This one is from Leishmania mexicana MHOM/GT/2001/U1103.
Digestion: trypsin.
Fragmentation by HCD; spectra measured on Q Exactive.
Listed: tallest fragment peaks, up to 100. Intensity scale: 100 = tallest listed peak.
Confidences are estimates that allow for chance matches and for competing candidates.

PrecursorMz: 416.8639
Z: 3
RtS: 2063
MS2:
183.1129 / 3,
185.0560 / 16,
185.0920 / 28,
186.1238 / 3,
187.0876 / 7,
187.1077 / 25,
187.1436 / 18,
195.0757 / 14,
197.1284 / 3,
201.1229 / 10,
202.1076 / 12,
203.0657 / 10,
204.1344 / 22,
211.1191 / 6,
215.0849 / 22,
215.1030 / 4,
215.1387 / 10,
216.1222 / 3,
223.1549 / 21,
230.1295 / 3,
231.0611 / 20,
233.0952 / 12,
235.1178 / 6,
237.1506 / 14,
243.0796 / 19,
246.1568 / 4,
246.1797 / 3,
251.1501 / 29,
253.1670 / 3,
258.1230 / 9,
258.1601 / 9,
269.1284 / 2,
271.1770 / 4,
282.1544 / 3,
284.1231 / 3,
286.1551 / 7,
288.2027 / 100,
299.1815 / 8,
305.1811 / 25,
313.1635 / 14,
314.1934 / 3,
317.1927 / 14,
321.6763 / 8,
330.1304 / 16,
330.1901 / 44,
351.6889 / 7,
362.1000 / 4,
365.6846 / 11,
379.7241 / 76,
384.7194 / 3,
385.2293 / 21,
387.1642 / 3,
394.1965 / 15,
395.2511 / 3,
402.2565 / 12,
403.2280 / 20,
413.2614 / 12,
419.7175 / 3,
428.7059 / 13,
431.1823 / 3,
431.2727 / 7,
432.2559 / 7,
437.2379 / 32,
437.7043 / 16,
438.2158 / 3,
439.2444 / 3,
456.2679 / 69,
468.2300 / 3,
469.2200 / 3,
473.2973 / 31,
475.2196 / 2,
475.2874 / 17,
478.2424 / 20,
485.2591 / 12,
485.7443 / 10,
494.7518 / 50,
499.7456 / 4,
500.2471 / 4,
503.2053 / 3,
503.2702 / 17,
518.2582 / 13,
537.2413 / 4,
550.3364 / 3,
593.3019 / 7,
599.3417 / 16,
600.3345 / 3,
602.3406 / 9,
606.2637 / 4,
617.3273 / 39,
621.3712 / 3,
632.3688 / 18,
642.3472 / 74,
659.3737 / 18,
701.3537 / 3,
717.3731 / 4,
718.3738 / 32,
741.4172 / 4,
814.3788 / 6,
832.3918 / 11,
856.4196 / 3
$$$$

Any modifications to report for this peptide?
Modifications to report: none.

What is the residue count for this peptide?
10 residues in total.

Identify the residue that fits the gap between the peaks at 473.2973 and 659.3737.
The residue matching the gap of 186.0764 is tryptophan (W), residue mass 186.0793.

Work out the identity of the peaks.
402.2565 → y3 +ARR
473.2973 → y4 +A
237.1506 → y4^2
659.3737 → y5 +W
330.1901 → y5^2
379.7241 → y6^2 +V
437.2379 → y7^2 +D
494.7518 → y8^2 +D
314.1934 → y2-NH3
385.2293 → y3-NH3
456.2679 → y4-NH3
642.3472 → y5-NH3
321.6763 → y5-NH3^2
741.4172 → y6-NH3
485.7443 → y8-H2O^2
243.0796 → b2-H2O
233.0952 → a2
299.1815 → int AAR
330.1304 → int DDV
362.1000 → int MDD
485.2591 → int WAAR

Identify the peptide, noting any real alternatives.
- EMDDVWAARR: confident

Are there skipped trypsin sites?
1: after R9.

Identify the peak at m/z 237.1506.
At m/z 237.1506: y4^2, corresponding to the last 4 residues (AARR), charge 2+.